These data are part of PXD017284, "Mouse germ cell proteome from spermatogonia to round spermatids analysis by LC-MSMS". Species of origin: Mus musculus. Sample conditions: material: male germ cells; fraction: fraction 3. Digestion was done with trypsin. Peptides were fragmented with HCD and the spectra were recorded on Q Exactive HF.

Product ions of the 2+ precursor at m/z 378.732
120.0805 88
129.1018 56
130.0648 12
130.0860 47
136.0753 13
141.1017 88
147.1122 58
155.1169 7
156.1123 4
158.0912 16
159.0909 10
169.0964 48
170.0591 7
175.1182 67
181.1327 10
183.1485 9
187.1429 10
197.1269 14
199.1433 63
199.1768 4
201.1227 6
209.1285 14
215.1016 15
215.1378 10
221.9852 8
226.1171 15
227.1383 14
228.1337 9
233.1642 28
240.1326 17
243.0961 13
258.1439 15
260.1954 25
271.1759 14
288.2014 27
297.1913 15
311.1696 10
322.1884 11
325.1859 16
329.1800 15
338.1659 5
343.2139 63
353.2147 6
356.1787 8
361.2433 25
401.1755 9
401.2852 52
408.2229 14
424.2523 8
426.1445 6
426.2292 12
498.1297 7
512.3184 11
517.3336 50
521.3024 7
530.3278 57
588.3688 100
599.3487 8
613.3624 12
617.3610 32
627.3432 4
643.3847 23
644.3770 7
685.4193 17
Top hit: APAGVTLK
Confidence: near certain, 99%
Modifications: none | Calculated mass: 755.4541 Da | Explained intensity: 45% | Cleavages seen: 6 of 7 | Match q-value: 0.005 | Residues the ladder does not order: G4-V5
Assigned peaks:
y1 147.11
y2 260.20
y3 361.24
y5 517.33
y6 588.37
y7 685.42
y7^2+ 343.21
b2 169.10
b3 240.13
y1-18 129.10
y1-17 130.09
a2 141.10
int. PAG 226.12
int. AGV 228.13
int. GVT 258.14
int. PAGV 325.19
int. AGVT 329.18